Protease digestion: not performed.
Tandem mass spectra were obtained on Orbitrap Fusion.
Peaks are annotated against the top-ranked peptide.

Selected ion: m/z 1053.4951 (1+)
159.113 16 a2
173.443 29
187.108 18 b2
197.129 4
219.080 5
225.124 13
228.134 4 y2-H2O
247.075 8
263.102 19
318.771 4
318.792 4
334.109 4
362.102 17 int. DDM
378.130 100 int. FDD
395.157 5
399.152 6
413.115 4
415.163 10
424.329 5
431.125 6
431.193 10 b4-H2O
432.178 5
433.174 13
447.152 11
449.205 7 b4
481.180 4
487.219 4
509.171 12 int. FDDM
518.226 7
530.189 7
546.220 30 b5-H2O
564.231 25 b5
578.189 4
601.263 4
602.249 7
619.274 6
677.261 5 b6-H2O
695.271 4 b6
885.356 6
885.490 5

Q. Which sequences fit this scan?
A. SVFDDMINL [0.98]

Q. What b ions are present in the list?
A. b2, b4, b5 and b6.

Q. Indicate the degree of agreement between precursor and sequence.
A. The m/z calculates to 1053.4921, so the error is +2.8 ppm.

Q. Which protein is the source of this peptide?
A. RAD50-interacting protein 1 (RINT1, Q6NUQ1), residues 590 to 598.

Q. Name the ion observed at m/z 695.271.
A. It is b6 at m/z 695.271: the first 6 residues (SVFDDM), charge 1+.